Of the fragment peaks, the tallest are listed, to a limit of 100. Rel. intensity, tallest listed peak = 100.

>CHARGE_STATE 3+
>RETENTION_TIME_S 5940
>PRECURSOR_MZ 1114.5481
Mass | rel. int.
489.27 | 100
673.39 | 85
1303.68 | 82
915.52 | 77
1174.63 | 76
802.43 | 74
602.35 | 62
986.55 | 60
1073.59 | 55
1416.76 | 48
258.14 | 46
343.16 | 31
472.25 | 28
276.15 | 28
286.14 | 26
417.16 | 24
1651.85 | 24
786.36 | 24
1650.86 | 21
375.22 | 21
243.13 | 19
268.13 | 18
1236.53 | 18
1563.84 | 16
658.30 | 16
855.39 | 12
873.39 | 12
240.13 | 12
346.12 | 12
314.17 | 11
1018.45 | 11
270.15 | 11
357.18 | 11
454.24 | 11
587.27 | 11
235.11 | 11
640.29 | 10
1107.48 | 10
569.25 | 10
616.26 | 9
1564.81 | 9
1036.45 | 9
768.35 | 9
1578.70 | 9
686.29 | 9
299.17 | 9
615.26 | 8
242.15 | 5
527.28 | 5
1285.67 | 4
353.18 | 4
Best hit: unassigned
Measured neutral mass: 3340.622 Da

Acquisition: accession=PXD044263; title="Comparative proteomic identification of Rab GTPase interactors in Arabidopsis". Taxonomy: Arabidopsis thaliana. Conditions of this sample: strain: Col-0; material: roots; treatment: naphthyl acetic acid; dose: 5 µM; time: 3 days after treatment (17 days growth); medium: 0.3x Murashige and Skoog, 1% sucrose, liquid; extract: anti-GFP co-immunoprecipitation of crosslinked microsomes. The enzyme used for digestion was trypsin. Data acquired on Q Exactive.